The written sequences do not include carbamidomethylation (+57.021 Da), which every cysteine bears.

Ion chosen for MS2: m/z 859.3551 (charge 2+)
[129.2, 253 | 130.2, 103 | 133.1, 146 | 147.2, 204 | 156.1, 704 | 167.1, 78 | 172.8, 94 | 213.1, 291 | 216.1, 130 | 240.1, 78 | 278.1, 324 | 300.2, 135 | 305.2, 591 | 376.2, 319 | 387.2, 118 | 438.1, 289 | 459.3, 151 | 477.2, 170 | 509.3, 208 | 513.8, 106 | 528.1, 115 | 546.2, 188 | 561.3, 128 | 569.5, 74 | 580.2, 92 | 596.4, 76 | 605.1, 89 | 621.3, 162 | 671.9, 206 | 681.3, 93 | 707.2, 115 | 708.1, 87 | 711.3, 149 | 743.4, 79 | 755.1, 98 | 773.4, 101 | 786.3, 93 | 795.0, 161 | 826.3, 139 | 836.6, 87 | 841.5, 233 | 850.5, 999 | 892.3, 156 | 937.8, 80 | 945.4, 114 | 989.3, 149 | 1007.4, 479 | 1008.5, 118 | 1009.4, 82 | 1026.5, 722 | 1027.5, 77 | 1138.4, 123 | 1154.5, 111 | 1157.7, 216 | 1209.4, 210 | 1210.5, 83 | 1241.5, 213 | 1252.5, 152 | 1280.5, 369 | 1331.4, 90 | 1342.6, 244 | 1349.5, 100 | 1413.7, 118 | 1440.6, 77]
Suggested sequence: EQAERYDDMAACMK
Assignment confidence: 98%
Modifications: only the fixed ones | Error: +2.9 ppm | Share of listed intensity explained: 40% | Backbone bonds with an ion: 8 of 13 | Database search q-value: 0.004 | Precursor neutral mass: 1716.696 Da | Cleavage: one end was not made by the enzyme | Order not shown by the fragments: Q2-D7
Peak annotations: 850.5 p-H2O 2+, 1007.4 b8, 1280.5 b11, 278.1 y2, 438.1 y3, 129.2 y1-H2O, 1209.4 b10, 509.3 y4, 147.2 y1, 795.0 y13 2+, 892.3 b7, 1252.5 a11, 711.3 y6, 989.3 b8-H2O, 826.3 y7, 1138.4 b9, 1008.5 b8 iso1, 580.2 y5, 1210.5 b10 iso1, 240.1 b2-H2O, 1440.6 b12, 596.4 b5-H2O

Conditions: This one is from Sus scrofa domesticus. Enzymatic digestion was performed using trypsin. The spectra were recorded with HCD fragmentation. Fragment m/z values are accurate only to about 0.5.